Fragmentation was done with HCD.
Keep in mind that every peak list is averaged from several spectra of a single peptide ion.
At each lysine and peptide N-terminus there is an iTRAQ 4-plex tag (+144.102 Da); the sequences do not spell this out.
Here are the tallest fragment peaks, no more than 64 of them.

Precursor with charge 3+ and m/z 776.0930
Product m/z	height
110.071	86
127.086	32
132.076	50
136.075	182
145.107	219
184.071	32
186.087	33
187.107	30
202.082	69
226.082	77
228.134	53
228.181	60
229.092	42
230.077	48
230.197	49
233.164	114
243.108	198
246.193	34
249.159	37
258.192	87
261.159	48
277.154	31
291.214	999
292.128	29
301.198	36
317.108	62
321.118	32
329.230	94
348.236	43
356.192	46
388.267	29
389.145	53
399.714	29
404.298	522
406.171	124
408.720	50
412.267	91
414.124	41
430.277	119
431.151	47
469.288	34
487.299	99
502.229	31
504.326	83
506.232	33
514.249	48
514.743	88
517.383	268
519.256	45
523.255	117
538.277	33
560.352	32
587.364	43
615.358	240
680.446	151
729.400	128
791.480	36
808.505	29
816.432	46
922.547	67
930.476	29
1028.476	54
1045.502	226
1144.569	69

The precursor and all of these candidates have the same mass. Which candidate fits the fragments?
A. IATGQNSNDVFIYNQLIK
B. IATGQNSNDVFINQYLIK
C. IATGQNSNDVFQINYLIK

B

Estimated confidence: 99%
Fragment annotation:
  291.21 y1
  404.30 y2
  517.38 y3
  680.45 y4
  808.51 y5
  922.55 y6
  258.19 b1
  329.23 b2
  430.28 b3
  487.30 b4
  615.36 b5
  729.40 b6
  816.43 b7
  930.48 b8
  1045.50 b9
  1144.57 b10
  791.48 y5-NH3
  412.27 b3-H2O
  469.29 b4-H2O
  1028.48 b9-NH3
  230.20 a1
  587.36 a5
  184.07 int. NS-H2O
  186.09 int. GQ
  202.08 int. NS
  228.13 int. IN
  230.08 int. ND
  233.16 int. FI-CO
  243.11 int. QN
  249.16 int. YL-CO
  261.16 int. FI
  277.15 int. YL
  292.13 int. QY
  317.11 int. SND
  356.19 int. INQ
  406.17 int. NQY
  431.15 int. NSND
  519.26 int. INQY
  136.08 immonium Y
  145.11 cleaved tag